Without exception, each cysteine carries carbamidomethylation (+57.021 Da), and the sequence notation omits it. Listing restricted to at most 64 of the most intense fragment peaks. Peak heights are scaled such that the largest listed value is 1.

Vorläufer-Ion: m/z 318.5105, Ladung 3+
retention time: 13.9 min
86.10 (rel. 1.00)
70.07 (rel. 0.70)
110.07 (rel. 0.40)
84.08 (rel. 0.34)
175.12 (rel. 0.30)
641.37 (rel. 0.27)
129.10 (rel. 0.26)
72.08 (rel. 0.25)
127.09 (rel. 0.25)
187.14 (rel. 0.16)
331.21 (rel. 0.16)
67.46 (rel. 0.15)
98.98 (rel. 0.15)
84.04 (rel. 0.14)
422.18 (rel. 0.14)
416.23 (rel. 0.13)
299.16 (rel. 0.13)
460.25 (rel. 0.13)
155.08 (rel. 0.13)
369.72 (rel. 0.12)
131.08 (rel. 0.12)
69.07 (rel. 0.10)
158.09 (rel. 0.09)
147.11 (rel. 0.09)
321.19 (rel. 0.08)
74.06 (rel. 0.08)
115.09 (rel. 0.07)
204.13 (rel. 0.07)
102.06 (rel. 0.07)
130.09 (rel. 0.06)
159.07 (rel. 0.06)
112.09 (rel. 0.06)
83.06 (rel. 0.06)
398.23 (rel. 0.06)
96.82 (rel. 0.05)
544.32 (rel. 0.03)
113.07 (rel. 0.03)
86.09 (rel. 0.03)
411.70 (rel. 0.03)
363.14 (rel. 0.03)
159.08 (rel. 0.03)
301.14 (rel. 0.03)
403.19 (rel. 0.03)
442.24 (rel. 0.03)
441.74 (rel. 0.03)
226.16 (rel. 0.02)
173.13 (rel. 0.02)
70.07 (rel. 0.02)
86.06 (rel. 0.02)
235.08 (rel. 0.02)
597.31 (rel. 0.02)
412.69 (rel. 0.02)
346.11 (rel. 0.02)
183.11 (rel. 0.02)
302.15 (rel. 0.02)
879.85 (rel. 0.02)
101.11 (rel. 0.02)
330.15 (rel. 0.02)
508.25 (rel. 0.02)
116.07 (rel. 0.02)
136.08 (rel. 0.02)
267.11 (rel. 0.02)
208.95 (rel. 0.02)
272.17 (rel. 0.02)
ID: ASGPPKGPSR (secure)
PTMs: none; Formula: C40H68N14O13; Calculated mass: 952.5090 Da; Intensity explained: 34%; Backbone bonds with an ion: 7 of 9; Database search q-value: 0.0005; Protein: Cysteine-rich protein 2 (CRIP2, P52943); Order taken from the database: G7-S9
What each peak is: imm. P at 70.07, imm. K-NH3 at 84.08, imm. K at 101.11, imm. R-NH3 at 112.09, a2 at 131.08, y1-NH3 at 158.09, b2 at 159.08, y1 at 175.12, y6++ at 321.19, y7++ at 369.72, y8++ at 398.23, y4 at 416.23, y9++ at 441.74, y9++ iso1 at 442.24, y5 at 544.32, y6 at 641.37

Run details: The sample was sourced from Homo sapiens. Experimental condition: material: prostate tissue; clinical group: benign prostatic hyperplasia. Proteins were cut into peptides with trypsin. Acquired on Q Exactive with HCD.